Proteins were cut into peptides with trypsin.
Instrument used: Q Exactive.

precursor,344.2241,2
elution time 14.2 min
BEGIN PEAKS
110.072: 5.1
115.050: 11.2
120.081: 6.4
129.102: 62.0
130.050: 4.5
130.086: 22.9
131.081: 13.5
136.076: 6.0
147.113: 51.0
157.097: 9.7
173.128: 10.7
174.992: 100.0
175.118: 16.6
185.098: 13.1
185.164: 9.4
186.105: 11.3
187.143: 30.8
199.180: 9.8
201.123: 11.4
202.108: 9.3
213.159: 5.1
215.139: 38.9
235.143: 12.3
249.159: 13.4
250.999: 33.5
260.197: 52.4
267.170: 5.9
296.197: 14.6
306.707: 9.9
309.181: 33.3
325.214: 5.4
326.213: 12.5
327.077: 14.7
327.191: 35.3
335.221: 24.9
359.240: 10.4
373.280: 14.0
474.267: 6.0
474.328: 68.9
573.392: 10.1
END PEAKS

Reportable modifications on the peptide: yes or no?
No, none to report.

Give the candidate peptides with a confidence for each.
GGVTLIK
Match confidence: 99%

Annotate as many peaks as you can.
147.113: y1 | 260.197: y2 | 373.280: y3 | 474.328: y4 | 573.392: y5 | 115.050: b2 | 129.102: y1-H2O | 130.086: y1-NH3 | 306.707: y6-H2O^2+ | 335.221: parent-H2O^2+

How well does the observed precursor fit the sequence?
Computed m/z 344.2236, giving +1.4 ppm error.

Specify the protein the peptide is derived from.
GPI anchored protein, putative (AFUA_4G09600, Q4WPK6, Aspergillus fumigatus), residues 498 to 504; the same sequence is also encoded elsewhere (other genes: 1).

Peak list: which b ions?
b2.

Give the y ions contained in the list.
y1, y2, y3, y4 and y5.